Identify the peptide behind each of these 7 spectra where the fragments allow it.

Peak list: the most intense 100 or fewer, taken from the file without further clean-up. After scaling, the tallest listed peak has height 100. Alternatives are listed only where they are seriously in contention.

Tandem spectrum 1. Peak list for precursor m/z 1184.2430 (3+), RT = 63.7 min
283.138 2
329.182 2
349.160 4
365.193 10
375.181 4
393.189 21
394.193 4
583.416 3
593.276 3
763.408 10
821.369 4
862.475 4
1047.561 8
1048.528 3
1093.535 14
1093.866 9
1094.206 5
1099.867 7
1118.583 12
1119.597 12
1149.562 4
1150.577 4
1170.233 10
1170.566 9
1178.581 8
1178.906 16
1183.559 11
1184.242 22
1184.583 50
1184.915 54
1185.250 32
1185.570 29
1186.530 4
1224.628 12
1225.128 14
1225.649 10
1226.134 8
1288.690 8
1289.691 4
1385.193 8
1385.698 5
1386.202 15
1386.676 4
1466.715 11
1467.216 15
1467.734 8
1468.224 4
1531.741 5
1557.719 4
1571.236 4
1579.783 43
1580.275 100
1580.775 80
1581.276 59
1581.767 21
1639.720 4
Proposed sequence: TPGHPEYGYTPGVETTTGPLGQGIANAVGFAIAER and a sodium ion in place of a proton (+21.982 Da), position not fixed by the fragments (40%)
Peak assignments: a4 at 365.193, b4-H2O at 375.181, b4 at 393.189, b4 13C at 394.193, y7 at 763.408, b8-H2O at 821.369, y8 at 862.475, y10 at 1047.561, y11 at 1118.583, precursor-NH3+++ at 1178.581, precursor-NH3+++ 13C at 1178.906, precursor+++ at 1184.242, precursor+++ 13C at 1184.583, precursor+++ 13C2 at 1184.915, precursor+++ 13C3 at 1185.250, y25++ at 1224.628, y25++ 13C at 1225.128, y13 at 1288.690, y13 13C at 1289.691, y28++ at 1385.193, y28++ 13C at 1385.698, y29++ at 1466.715, y29++ 13C at 1467.216, y31-NH3++ at 1571.236, y31++ at 1579.783, b32-NH3++ at 1580.275, b32-NH3++ 13C at 1580.775, b32-NH3++ 13C2 at 1581.276, b32-NH3++ 13C3 at 1581.767

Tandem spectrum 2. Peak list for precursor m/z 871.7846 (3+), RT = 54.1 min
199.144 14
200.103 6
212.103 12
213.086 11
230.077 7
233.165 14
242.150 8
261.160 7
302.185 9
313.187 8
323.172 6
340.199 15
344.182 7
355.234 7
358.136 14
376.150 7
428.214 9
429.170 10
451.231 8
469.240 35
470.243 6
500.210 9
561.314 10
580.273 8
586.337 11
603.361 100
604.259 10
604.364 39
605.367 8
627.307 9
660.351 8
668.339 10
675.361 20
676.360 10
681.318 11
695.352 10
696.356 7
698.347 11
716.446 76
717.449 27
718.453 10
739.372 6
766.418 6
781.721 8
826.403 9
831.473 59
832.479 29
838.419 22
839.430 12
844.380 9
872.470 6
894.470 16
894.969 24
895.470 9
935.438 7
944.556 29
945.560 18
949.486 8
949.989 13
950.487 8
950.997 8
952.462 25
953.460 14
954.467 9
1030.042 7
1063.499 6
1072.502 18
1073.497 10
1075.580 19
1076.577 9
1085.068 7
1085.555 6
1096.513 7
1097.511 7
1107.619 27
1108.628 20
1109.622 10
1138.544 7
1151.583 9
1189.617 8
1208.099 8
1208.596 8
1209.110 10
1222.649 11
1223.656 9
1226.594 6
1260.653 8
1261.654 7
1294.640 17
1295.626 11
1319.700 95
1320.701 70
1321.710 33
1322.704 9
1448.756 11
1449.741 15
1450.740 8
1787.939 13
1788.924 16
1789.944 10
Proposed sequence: VVNDPTAQ(deam)PNKEPDYLDIPAFLR (50%); VVNDPTAQPNKEPDYLDIPAFLR at M+1 (20%); VVN(deam)DPTAQPNKEPDYLDIPAFLR (10%)
Peak assignments (first sequence): b2 at 199.144, internal-PN at 212.103, internal-DP at 213.086, internal-ND at 230.077, internal-FL-CO at 233.165, internal-FL at 261.160, y5++ at 302.185, b3 at 313.187, internal-PNK at 340.199, internal-PDY at 376.150, b4 at 428.214, internal-Q(deam)PNK at 469.240, internal-Q(deam)PNK 13C at 470.243, y5-NH3 at 586.337, y5 at 603.361, internal-PDYLD at 604.259, y5 13C at 604.364, y5 13C2 at 605.367, y11++ at 660.351, internal-PNKEPD at 681.318, y6 at 716.446, y6 13C at 717.449, y6 13C2 at 718.453, b8 at 826.403, y7 at 831.473, y7 13C at 832.479, y15++ at 894.470, y15++ 13C at 894.969, y15++ 13C2 at 895.470, y8 at 944.556, y8 13C at 945.560, y16-H2O++ at 949.989, y16-H2O++ 13C at 950.487, y16-H2O++ 13C2 at 950.997, y9 at 1107.619, y9 13C at 1108.628, y9 13C2 at 1109.622, y21++ at 1208.099, y21++ 13C at 1208.596, y10 at 1222.649, y10 13C at 1223.656, b12 at 1294.640, y11 at 1319.700, y11 13C at 1320.701, y11 13C2 at 1321.710, y11 13C3 at 1322.704, y12 at 1448.756, y15 at 1787.939

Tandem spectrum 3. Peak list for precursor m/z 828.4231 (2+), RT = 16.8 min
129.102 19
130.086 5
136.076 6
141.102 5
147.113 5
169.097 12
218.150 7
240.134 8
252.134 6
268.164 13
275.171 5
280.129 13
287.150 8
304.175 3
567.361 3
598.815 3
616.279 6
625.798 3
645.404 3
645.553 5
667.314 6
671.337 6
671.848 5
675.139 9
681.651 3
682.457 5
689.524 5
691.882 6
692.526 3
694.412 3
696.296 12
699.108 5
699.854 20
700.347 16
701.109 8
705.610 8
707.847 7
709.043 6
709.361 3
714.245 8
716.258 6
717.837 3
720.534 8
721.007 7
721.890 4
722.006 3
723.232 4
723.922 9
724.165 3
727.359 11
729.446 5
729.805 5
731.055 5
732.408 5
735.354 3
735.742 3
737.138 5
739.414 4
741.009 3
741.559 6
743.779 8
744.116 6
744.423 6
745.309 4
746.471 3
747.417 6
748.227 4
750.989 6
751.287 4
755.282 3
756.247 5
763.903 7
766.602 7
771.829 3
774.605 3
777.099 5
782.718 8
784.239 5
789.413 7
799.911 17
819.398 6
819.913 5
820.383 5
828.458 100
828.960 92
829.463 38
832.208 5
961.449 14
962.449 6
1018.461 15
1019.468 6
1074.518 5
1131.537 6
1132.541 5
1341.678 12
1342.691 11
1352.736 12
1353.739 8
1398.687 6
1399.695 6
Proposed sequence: EKPAVLGHDE(cam)AAYAK (40%); EKPAVLGH(cam)DEAAYAK (25%); EKPAVLGHD(cam)EAAYAK (10%)
Peak assignments (first sequence): y1-H2O at 129.102, y1-NH3 at 130.086, imm(Y) at 136.076, y1 at 147.113, y2 at 218.150, b2-H2O at 240.134, y13++ at 699.854, y6 at 709.361, y14++ at 763.903, precursor-NH3++ at 819.913, y8 at 961.449, y8 13C at 962.449, y9 at 1018.461, y9 13C at 1019.468, y10 at 1131.537, y10 13C at 1132.541, y13 at 1398.687, y13 13C at 1399.695

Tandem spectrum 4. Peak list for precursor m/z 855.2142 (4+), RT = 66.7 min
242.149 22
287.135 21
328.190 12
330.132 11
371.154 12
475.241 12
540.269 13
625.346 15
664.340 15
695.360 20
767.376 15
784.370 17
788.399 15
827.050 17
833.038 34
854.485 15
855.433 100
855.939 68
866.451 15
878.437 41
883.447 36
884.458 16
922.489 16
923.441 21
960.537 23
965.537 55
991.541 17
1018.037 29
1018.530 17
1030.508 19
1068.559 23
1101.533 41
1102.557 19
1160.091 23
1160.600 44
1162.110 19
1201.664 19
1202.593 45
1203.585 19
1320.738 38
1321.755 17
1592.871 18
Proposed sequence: NTAIGAGAGAVGGAVLTDGSALGTLGGAAVGGIIGHQVGK at M+2 (60%)
Peak assignments: internal-AIG at 242.149, b3 at 287.135, y6 at 625.346, b9-H2O at 695.360, b10-NH3 at 767.376, b11-NH3 at 866.451, b11 at 883.447, b11 13C at 884.458, b12-H2O at 922.489, b12-NH3 at 923.441, y22++ at 960.537, y10 at 965.537, y23++ at 1018.037, y23++ 13C at 1018.530, b14 at 1068.559, y27-NH3++ at 1201.664, y15 at 1320.738

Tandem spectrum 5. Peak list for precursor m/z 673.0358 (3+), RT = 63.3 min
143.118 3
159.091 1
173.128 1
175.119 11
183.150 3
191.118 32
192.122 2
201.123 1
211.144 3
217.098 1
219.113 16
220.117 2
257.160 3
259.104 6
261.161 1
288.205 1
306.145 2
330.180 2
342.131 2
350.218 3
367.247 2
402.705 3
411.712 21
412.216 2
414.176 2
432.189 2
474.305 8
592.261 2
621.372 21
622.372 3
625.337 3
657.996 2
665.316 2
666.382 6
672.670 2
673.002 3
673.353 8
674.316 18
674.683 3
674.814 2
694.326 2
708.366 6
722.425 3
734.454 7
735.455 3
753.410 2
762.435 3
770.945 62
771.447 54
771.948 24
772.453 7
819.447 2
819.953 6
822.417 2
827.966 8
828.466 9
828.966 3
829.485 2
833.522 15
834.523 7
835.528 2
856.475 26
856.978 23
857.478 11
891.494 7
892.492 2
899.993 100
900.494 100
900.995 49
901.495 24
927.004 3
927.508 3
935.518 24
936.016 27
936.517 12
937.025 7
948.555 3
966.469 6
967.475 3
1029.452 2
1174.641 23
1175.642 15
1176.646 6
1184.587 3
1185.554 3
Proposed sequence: FASGNPVR(me)PEDVIFSLVR (75%); FASGNPVRPE(me)DVIFSLVR (10%)
Peak assignments (first sequence): internal-SL-CO at 173.128, y1 at 175.119, a2 at 191.118, a2 13C at 192.122, internal-SL at 201.123, b2 at 219.113, b2 13C at 220.117, y2-NH3 at 257.160, internal-SGN at 259.104, internal-IF at 261.161, b3 at 306.145, internal-PED at 342.131, internal-PVR(me) at 367.247, y4 at 474.305, y5 at 621.372, y5 13C at 622.372, internal-PVR(me)PED at 708.366, y12++ at 722.425, y6 at 734.454, y6 13C at 735.455, y13-NH3++ at 762.435, y13++ at 770.945, y13++ 13C at 771.447, y13++ 13C2 at 771.948, y13++ 13C3 at 772.453, y14-NH3++ at 819.447, y14++ at 827.966, y14++ 13C at 828.466, y14++ 13C2 at 828.966, y7 at 833.522, y7 13C at 834.523, y7 13C2 at 835.528, y15++ at 856.475, y15++ 13C at 856.978, y15++ 13C2 at 857.478, y16++ at 899.993, y16++ 13C at 900.494, y16++ 13C2 at 900.995, y16++ 13C3 at 901.495, y17-NH3++ at 927.004, y17-NH3++ 13C at 927.508, y17++ at 935.518, y17++ 13C at 936.016, y17++ 13C2 at 936.517, y17++ 13C3 at 937.025, y8 at 948.555, y10 at 1174.641, y10 13C at 1175.642, y10 13C2 at 1176.646

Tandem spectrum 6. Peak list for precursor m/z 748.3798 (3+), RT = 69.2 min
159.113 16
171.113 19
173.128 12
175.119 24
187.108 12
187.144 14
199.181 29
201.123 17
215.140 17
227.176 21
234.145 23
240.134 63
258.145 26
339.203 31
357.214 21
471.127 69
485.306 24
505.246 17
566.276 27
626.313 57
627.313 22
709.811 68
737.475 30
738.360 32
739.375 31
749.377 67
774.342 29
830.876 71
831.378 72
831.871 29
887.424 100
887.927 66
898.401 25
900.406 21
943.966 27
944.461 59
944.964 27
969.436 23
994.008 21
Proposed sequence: GLSVLLLEAQDLAC(cam)ATSSASSK with a sodium ion in place of a proton (+21.982 Da); the site is not settled (90%)
Peak assignments: internal-SV-CO at 159.113, b2 at 171.113, internal-LS-CO at 173.128, internal-SV at 187.108, internal-LL-CO at 199.181, internal-LS at 201.123, internal-LL at 227.176, y2 at 234.145, b3-H2O at 240.134, b3 at 258.145, b4-H2O at 339.203, b4 at 357.214, y6 at 566.276, y14++ at 709.811, y8 at 738.360, y15++ at 774.342, y16++ at 830.876, y16++ 13C at 831.378, y17++ at 887.424, y17++ 13C at 887.927, y9 at 898.401, y18++ at 943.966, y18++ 13C at 944.461, y18++ 13C2 at 944.964, y10 at 969.436

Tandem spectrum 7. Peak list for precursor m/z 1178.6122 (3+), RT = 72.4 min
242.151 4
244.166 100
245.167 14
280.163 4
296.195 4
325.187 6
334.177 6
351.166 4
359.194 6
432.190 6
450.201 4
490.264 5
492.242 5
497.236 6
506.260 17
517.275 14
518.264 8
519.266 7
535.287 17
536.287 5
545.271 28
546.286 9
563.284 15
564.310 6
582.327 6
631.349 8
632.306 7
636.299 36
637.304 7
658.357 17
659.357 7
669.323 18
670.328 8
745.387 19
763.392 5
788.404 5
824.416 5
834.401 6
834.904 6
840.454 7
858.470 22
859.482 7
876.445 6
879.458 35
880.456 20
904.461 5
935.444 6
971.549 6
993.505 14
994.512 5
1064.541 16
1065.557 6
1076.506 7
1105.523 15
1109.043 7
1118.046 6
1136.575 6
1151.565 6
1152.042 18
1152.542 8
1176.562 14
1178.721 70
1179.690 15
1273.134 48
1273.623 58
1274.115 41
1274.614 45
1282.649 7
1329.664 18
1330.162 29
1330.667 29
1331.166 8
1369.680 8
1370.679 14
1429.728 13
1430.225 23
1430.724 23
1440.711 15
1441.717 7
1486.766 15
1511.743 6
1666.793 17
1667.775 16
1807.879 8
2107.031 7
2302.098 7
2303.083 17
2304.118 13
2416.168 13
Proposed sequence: no peptide assigned

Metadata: Digested with trypsin. Fragmentation was carried out by HCD, with Q Exactive HF as the instrument.